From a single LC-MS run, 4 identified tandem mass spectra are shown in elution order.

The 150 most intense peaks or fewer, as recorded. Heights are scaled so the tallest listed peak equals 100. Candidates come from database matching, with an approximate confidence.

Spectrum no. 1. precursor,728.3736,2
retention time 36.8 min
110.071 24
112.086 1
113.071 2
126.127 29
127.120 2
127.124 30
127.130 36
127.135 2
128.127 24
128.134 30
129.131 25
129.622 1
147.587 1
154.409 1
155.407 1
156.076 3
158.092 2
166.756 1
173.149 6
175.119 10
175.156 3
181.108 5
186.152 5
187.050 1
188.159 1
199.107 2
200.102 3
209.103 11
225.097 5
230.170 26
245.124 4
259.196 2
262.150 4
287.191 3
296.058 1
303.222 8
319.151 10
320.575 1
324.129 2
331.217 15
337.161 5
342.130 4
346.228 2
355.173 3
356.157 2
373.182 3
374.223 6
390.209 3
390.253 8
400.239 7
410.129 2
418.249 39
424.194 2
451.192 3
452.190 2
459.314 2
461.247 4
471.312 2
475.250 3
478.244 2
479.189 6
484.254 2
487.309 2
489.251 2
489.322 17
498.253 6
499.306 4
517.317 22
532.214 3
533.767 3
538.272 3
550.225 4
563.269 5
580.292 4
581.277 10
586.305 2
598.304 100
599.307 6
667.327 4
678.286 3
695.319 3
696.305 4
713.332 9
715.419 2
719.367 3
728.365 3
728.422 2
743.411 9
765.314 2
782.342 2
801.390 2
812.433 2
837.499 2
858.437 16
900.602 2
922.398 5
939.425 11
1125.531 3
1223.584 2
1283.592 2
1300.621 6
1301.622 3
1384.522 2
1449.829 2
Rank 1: (tmt)-TSVPEN(deam)HAQSR (firm)
Peak labels: 598.304 -> y5, 418.249 -> b2, 127.130 -> reporter ion, 127.124 -> reporter ion, 128.134 -> reporter ion, 126.127 -> reporter ion, 230.170 -> whole tag, 129.131 -> reporter ion, 128.127 -> reporter ion, 110.071 -> immonium H, 517.317 -> b3, 489.322 -> a3, 858.437 -> b6, 331.217 -> b1, 209.103 -> internal HA, 939.425 -> y8, 175.119 -> y1, 581.277 -> y5-NH3, 713.332 -> y6, 743.411 -> b5, 390.253 -> a2, 303.222 -> a1, 400.239 -> b2-H2O, 498.253 -> b7^2+, 479.189 -> internal PEN(deam)H, 599.307 -> y5 iso1, 337.161 -> internal HAQ, 563.269 -> y10^2+, 181.108 -> internal HA-CO, 922.398 -> y8-NH3, 262.150 -> y2, 342.130 -> internal PEN(deam), 461.247 -> y4, 245.124 -> y2-NH3, 499.306 -> b3-H2O, 550.225 -> internal PEN(deam)HA, 696.305 -> y6-NH3, 580.292 -> y5-H2O, 678.286 -> internal PEN(deam)HAQ, 200.102 -> internal AQ, 695.319 -> y6-H2O, 719.367 -> prec-H2O^2+, 1125.531 -> y10, 373.182 -> y3-NH3, 390.209 -> y3, 533.767 -> b8^2+, 424.194 -> internal HAQS, 158.092 -> y1-NH3, 715.419 -> a5, 127.120 -> reporter ion, 489.251 -> b7-H2O^2+, 452.190 -> internal N(deam)HAQ, 324.129 -> internal N(deam)HA, 127.135 -> reporter ion, 112.086 -> immonium R-NH3

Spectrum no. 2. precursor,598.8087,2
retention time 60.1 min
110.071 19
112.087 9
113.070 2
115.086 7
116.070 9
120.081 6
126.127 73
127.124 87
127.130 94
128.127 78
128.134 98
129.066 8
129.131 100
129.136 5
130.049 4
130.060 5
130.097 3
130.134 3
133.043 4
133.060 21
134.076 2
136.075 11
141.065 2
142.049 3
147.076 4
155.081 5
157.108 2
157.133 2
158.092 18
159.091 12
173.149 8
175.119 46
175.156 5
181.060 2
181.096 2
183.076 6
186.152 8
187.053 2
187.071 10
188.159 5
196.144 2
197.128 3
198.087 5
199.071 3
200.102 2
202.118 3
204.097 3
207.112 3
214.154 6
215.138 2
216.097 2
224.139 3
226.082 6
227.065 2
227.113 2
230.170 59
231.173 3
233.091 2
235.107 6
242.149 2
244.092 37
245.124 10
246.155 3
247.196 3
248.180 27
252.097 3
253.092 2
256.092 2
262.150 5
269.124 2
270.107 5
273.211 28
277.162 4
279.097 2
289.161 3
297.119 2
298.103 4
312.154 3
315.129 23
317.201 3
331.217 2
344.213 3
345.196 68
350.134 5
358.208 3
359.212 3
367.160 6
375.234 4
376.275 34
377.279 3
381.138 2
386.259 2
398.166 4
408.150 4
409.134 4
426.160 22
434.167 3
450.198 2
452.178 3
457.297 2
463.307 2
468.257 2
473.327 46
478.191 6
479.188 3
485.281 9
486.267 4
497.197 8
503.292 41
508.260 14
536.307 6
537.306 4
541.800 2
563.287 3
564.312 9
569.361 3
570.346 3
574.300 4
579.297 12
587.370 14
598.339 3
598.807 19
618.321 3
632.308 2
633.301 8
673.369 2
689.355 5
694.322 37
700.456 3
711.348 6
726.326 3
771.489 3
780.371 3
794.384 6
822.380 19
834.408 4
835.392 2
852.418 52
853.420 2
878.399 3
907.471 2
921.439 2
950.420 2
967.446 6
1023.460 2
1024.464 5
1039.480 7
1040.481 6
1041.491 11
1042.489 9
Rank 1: (tmt)-N(deam)YADQISR (firm)
Peak labels: 129.131 -> reporter ion, 128.134 -> reporter ion, 127.130 -> reporter ion, 127.124 -> reporter ion, 128.127 -> reporter ion, 126.127 -> reporter ion, 345.196 -> b1, 230.170 -> whole tag, 852.418 -> y7, 175.119 -> y1, 503.292 -> y4, 694.322 -> b4, 315.129 -> internal ADQ, 822.380 -> b5, 598.807 -> prec^2+, 158.092 -> y1-NH3, 508.260 -> b2, 579.297 -> b3, 136.075 -> immonium Y, 245.124 -> y2-NH3, 485.281 -> y4-H2O, 112.087 -> immonium R-NH3, 478.191 -> internal YADQ, 794.384 -> a5, 350.134 -> internal YAD, 689.355 -> y6, 262.150 -> y2, 129.136 -> reporter ion, 486.267 -> y4-NH3, 375.234 -> y3, 834.408 -> y7-H2O, 358.208 -> y3-NH3, 618.321 -> y5, 231.173 -> whole tag iso1, 317.201 -> a1, 130.134 -> reporter ion, 835.392 -> y7-NH3, 853.420 -> y7 iso1, 157.108 -> y1-H2O

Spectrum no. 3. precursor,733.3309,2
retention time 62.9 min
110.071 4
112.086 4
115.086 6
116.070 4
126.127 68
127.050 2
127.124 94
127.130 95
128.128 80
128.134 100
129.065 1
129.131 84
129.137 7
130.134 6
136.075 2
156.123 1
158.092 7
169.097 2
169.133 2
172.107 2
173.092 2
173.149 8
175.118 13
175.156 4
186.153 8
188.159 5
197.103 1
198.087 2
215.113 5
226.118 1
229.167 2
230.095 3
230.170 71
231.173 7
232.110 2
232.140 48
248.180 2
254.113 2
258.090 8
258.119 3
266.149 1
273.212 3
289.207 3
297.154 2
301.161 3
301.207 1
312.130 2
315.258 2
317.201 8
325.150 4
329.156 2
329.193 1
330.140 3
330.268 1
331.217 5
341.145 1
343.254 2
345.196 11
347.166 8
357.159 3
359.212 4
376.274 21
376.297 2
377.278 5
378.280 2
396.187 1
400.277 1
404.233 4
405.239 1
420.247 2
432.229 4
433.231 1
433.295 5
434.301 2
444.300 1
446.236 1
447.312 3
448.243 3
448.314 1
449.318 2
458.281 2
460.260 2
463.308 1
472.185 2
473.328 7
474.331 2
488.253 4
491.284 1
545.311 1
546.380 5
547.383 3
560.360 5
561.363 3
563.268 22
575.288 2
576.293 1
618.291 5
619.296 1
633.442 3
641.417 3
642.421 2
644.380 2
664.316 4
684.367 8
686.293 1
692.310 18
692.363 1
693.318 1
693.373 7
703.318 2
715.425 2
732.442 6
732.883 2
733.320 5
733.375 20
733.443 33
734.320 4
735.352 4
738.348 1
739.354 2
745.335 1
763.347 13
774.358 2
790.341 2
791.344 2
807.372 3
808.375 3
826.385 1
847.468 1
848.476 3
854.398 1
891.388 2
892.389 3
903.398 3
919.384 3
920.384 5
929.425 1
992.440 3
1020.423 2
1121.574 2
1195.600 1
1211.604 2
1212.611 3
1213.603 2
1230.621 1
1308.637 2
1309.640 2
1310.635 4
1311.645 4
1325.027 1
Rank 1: (tmt)-SMDEAPC(cam)VN(deam)GR (firm)
Peak labels: 128.134 -> reporter ion, 127.130 -> reporter ion, 127.124 -> reporter ion, 129.131 -> reporter ion, 128.128 -> reporter ion, 230.170 -> whole tag, 126.127 -> reporter ion, 232.140 -> y2, 563.268 -> b3, 692.310 -> b4, 763.347 -> b5, 175.118 -> y1, 317.201 -> b1, 347.166 -> y3, 158.092 -> y1-NH3, 129.137 -> reporter ion, 231.173 -> whole tag iso1, 130.134 -> reporter ion, 215.113 -> y2-NH3, 735.352 -> a5, 664.316 -> a4, 112.086 -> immonium R-NH3, 903.398 -> y8, 448.243 -> b2, 289.207 -> a1, 330.140 -> y3-NH3, 992.440 -> a7, 357.159 -> internal PC(cam)V, 703.318 -> y6, 1020.423 -> b7, 472.185 -> internal PC(cam)VN(deam), 774.358 -> y7, 420.247 -> a2, 329.156 -> y3-H2O, 693.318 -> b4 iso1, 686.293 -> y6-NH3, 446.236 -> y4, 745.335 -> b5-H2O

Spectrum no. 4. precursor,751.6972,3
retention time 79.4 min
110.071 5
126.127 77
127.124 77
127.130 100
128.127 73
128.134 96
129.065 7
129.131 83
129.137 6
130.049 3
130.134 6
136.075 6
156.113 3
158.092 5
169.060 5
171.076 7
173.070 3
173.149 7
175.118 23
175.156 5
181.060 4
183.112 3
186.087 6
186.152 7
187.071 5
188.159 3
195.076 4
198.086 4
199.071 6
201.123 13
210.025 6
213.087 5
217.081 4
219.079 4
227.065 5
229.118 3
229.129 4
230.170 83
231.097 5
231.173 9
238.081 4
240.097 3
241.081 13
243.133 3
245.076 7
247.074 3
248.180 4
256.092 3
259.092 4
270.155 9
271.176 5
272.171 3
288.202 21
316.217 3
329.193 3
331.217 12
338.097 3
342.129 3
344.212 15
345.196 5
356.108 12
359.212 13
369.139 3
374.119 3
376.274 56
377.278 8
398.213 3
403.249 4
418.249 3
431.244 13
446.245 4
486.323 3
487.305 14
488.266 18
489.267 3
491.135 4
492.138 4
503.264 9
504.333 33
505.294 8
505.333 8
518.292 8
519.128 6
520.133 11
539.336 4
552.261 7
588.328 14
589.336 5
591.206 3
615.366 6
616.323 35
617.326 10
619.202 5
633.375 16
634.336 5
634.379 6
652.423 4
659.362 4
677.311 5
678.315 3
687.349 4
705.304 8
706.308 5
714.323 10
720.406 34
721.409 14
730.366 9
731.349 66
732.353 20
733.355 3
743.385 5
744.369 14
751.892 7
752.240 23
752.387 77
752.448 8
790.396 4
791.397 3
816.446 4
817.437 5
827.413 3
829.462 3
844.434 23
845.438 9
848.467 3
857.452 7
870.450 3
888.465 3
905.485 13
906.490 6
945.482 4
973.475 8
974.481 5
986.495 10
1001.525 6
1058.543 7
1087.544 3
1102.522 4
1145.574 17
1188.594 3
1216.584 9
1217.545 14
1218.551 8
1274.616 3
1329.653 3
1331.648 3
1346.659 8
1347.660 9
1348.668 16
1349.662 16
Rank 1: (tmt)-NSGQN(deam)LEEDMGQSEQK(tmt) (firm)
Peak labels: 127.130 -> reporter ion, 128.134 -> reporter ion, 129.131 -> reporter ion, 230.170 -> whole tag, 127.124 -> reporter ion, 126.127 -> reporter ion, 128.127 -> reporter ion, 731.349 -> b5, 376.274 -> y1, 616.323 -> b4, 720.406 -> y4, 504.333 -> y2, 844.434 -> b6, 732.353 -> b5 iso1, 488.266 -> b3, 633.375 -> y3, 344.212 -> b1, 487.305 -> y2-NH3, 721.409 -> y4 iso1, 1217.545 -> b9, 588.328 -> a4, 431.244 -> b2, 905.485 -> y6, 356.108 -> internal EED-H2O, 617.326 -> b4 iso1, 714.323 -> b5-NH3, 231.173 -> whole tag iso1, 845.438 -> b6 iso1, 1218.551 -> b9 iso1, 505.333 -> y2 iso1, 377.278 -> y1 iso1, 973.475 -> b7, 615.366 -> y3-H2O, 130.134 -> reporter ion, 634.379 -> y3 iso1, 906.490 -> y6 iso1, 129.137 -> reporter ion, 974.481 -> b7 iso1, 589.336 -> a4 iso1, 403.249 -> a2, 945.482 -> a7, 1102.522 -> b8, 827.413 -> b6-NH3, 486.323 -> y2-H2O, 374.119 -> internal EED, 489.267 -> b3 iso1, 316.217 -> a1, 848.467 -> y5, 733.355 -> b5 iso2, 888.465 -> y6-NH3

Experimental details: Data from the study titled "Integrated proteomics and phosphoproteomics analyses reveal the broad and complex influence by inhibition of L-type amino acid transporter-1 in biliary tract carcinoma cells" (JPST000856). Source species: Homo sapiens. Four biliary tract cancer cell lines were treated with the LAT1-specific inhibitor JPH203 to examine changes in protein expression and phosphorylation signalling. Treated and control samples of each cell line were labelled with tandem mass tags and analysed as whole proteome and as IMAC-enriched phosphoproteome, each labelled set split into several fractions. Conditions of this sample: strain: KKU-055; material: biliary tract cancer cells; extract: whole proteome. The proteins were cleaved with trypsin. The instrument in this experiment was Q Exactive.